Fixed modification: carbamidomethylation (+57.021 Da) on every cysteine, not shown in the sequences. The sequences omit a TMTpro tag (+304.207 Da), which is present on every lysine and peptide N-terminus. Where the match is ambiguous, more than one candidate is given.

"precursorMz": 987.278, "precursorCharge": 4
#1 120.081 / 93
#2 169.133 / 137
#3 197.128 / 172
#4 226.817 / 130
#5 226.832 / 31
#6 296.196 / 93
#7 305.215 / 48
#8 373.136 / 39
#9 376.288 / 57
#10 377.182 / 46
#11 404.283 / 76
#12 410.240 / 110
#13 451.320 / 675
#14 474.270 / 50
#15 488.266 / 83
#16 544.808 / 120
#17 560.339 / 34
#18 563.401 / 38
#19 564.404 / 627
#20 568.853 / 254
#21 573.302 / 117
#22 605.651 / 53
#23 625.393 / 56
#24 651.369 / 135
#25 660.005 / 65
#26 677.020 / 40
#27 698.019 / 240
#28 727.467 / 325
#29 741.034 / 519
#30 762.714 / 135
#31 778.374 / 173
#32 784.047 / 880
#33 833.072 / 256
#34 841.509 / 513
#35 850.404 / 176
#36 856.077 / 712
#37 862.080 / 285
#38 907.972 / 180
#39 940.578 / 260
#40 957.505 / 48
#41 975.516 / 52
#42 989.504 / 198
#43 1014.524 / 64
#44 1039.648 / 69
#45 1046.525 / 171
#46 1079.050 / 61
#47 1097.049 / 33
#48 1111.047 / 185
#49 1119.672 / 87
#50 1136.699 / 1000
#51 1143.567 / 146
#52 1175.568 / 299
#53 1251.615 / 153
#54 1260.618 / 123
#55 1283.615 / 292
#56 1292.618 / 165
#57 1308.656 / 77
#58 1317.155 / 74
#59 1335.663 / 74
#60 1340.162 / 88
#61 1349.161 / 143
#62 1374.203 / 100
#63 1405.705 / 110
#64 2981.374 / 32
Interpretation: VM[Oxidation]VTSHLGRPTEGEYNEEFSLLPVVNYLK
Certainty: 99%
Other candidates: none in contention
Molecular formula: C166[13C]14H283N39[15N]4O53S
Theoretical neutral mass: 3945.0843 Da
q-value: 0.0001
Measured neutral mass: 3945.083 Da
Residues the ladder does not order: M2-H6, G8-R9, P10-E14
Annotated peaks: imm. F at 120.081, int PV-CO at 169.133, int PV at 197.128, int PVV at 296.196, intact tag at 305.215, int NEE at 373.136, a1 at 376.288, int VNY at 377.182, b1 at 404.283, int PVVN at 410.240, y1 at 451.320, b6++ at 488.266, b7++ at 544.808, y7-NH3++ at 560.339, y2 at 564.404, y7++ at 568.853, int PVVNY at 573.302, b14+++ at 605.651, y8++ at 625.393, b9++ at 651.369, b15+++ at 660.005, b16+++ at 698.019, y3 at 727.467, b17+++ at 741.034, b18+++ at 784.047, b19+++ at 833.072, y4 at 841.509, b20+++ at 862.080, b14++ at 907.972, y5 at 940.578, b6-H2O at 957.505, b6 at 975.516, b15++ at 989.504, y6 at 1039.648, b16++ at 1046.525, b17++ at 1111.047, y7-NH3 at 1119.672, y7 at 1136.699, b18++ at 1175.568, b20-H2O++ at 1283.615, b20++ at 1292.618, b21-H2O++ at 1340.162, b21++ at 1349.161, b22++ at 1405.705

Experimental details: Proteolysis was carried out with trypsin. Instrument: Orbitrap Fusion Lumos.